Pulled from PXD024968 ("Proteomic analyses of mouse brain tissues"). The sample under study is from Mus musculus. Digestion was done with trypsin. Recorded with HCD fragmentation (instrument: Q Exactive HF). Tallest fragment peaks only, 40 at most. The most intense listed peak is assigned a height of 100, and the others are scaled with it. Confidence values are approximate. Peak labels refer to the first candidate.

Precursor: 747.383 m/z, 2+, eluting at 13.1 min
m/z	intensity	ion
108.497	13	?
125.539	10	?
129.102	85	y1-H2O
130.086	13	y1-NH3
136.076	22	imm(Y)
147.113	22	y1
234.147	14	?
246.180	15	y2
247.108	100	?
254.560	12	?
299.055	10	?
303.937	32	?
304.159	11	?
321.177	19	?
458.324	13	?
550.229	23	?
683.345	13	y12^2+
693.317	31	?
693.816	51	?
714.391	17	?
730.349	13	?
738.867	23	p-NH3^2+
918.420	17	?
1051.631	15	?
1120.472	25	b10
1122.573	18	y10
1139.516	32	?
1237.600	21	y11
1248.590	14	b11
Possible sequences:
* KQDDVQGEGYKVK [very strong]
PTMs: none | Calculated monoisotopic mass: 1492.7522 Da | Share of listed intensity explained: 38% | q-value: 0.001 | Species: Mus musculus | Order not fixed by the main ion series: D4-Y10